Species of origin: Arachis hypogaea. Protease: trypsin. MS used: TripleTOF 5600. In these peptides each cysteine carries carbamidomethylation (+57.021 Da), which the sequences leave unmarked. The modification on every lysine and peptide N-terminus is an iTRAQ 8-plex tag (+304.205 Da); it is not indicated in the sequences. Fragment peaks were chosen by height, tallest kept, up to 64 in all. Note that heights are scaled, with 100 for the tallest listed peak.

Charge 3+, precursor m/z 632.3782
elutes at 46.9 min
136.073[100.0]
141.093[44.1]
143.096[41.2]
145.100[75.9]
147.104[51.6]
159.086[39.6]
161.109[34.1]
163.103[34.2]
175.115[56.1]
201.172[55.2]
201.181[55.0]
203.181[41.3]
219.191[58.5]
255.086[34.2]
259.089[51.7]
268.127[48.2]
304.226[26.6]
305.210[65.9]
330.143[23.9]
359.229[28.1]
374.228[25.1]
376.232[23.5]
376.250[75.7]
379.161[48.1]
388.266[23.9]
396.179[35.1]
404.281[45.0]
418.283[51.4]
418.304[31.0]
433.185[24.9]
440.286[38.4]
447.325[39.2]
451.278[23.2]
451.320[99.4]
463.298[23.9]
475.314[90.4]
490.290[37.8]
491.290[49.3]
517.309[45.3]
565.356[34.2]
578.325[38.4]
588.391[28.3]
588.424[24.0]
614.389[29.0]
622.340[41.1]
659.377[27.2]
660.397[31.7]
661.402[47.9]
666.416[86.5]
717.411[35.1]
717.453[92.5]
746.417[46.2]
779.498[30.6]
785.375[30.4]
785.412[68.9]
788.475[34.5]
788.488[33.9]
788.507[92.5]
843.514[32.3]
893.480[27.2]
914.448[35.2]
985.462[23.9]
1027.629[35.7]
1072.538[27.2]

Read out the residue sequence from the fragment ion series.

For precursor m/z 632.3782 and charge 3+: neutral mass 1894.113 Da.

Beginning at water plus a proton (19.018), read the y ions from the C-terminus:
y1 451.320: +432.302 = K(+304.21)
y2 565.356: +114.036 = N
y3 666.416: +101.060 = T
y4 779.498: +113.082 = L/I
What remains between the final y ion and the whole peptide (MH+)? 1115.62 = an unread stretch

Beginning at a proton (1.007), read the b ions from the N-terminus:
b1 376.250: +375.243 = A with the terminal +304.21
b2 475.314: +99.064 = V
b3 588.391: +113.077 = L/I
b4 717.453: +129.062 = E
b5 788.488: +71.035 = A

Given the precursor mass, the b ion at 788.488 and the y ion at 779.498 break bonds that are 328.14 apart: an unread stretch

The steps fix AVLEA[328.14 Da]LTNK, where a mass stands for residues that they leave open. Mass does not tell L from I, so L stands for either.

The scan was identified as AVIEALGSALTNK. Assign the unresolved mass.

The gap of 328.14 is LGSA, calculated 328.175.
Calculated mass 1894.135 Da; observed 1894.113 Da.

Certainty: 0.99
Peaks accounted for: 451.320 is y_1; 565.356 is y_2; 666.416 is y_3; 779.498 is y_4; 376.250 is b_1; 475.314 is b_2; 588.391 is b_3; 717.453 is b_4; 788.488 is b_5; 1027.629 is b_8-H2O; 447.325 is a_2